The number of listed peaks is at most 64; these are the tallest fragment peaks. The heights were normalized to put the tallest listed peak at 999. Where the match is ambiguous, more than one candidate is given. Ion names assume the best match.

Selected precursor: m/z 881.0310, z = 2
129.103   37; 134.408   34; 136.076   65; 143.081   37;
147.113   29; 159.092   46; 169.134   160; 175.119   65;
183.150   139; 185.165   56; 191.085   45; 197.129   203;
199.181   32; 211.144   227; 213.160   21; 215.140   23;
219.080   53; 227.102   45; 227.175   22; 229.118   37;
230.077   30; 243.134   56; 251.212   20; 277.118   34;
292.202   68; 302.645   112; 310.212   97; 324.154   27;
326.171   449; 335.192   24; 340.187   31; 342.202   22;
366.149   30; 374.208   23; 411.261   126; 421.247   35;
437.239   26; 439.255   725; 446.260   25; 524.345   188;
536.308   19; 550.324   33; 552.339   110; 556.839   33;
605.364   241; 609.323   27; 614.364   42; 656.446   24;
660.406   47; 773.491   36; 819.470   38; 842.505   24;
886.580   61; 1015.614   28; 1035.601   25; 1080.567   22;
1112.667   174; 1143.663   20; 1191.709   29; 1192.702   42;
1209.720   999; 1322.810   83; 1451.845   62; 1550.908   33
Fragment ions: {"internal-PV-CO": 169.134, "y1": 175.119, "a2": 183.150, "internal-PV": 197.129, "internal-LL-CO": 199.181, "b2": 211.144, "internal-TL": 215.140, "internal-PE": 227.102, "internal-LL": 227.175, "internal-VE": 229.118, "internal-EL": 243.134, "b3-H2O": 292.202, "b3": 310.212, "internal-PPE": 324.154, "internal-PVE": 326.171, "internal-ELP": 340.187, "internal-VEL": 342.202, "a4": 411.261, "b4-H2O": 421.247, "internal-ELPP": 437.239, "b4": 439.255, "a5": 524.345, "internal-PVELP": 536.308, "internal-PPELL": 550.324, "b5": 552.339, "y10(2+)": 556.839, "y11(2+)": 605.364, "y6": 660.406, "y7": 773.491, "y8": 886.580, "y9": 1015.614, "y10": 1112.667, "y11-H2O": 1191.709, "y11-NH3": 1192.702, "y11": 1209.720, "y12": 1322.810, "y13": 1451.845, "y14": 1550.908}
Proposed peptide: LPVELPPELLSATLLR [near certain]
Error: +1.5 ppm
Bonds covered: 10 of 15
Species: Echinococcus multilocularis
Observed mass: 1760.047 Da

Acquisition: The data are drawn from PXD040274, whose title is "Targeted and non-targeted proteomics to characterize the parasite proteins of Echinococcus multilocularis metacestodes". The biological material was derived from Echinococcus multilocularis. Sample details: material: metacestode vesicle tissue; method: nanoLC C18, Q Exactive, data-dependent label-free. Digested with trypsin. Dissociation method: HCD.